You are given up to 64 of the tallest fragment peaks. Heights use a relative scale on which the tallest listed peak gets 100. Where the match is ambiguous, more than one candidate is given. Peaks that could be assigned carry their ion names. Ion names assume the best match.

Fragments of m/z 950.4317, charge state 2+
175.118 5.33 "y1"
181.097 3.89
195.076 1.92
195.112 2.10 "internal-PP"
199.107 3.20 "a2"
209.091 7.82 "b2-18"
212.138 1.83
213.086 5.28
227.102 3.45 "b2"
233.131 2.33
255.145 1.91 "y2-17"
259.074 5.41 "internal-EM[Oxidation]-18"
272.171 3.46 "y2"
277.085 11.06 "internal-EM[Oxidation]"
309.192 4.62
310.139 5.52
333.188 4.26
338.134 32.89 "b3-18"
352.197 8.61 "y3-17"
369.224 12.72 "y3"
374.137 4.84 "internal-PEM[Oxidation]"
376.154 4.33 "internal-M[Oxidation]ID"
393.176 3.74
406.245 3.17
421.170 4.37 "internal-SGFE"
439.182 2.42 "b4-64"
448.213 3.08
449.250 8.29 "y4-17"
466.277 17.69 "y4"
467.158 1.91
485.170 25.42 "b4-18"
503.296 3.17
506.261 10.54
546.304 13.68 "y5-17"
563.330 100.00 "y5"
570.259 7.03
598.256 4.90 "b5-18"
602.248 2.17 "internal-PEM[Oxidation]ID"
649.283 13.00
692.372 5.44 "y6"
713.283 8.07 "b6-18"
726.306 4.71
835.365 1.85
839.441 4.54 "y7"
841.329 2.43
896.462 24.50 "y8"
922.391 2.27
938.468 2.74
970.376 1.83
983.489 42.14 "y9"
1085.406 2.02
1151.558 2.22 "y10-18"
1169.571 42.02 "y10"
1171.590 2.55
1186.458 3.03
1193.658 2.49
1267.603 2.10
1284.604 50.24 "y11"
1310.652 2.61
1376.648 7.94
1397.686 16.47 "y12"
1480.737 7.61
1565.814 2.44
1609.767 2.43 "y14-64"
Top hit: EPEM[Oxidation]IDWSGFEPPPPR, 99%
PTMs: oxidation on M4
Molecular formula: C86H122N20O27S
Calculated monoisotopic mass: 1898.8509 Da
Precursor mass error: -1.1 ppm
Cleavages seen: 13 of 15
Measured neutral mass: 1898.849 Da
Order taken from the database: E1-P2, E3-M4

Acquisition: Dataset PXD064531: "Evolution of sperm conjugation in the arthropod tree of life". Sample details: organism: Cuerna striata; material: spermatostyles (pooled from several males); extract: SDS-PAGE gel slice, in-gel tryptic digest; fraction: gel slice 2. For digestion, trypsin was used. Mass spectrometer: Orbitrap Fusion Lumos.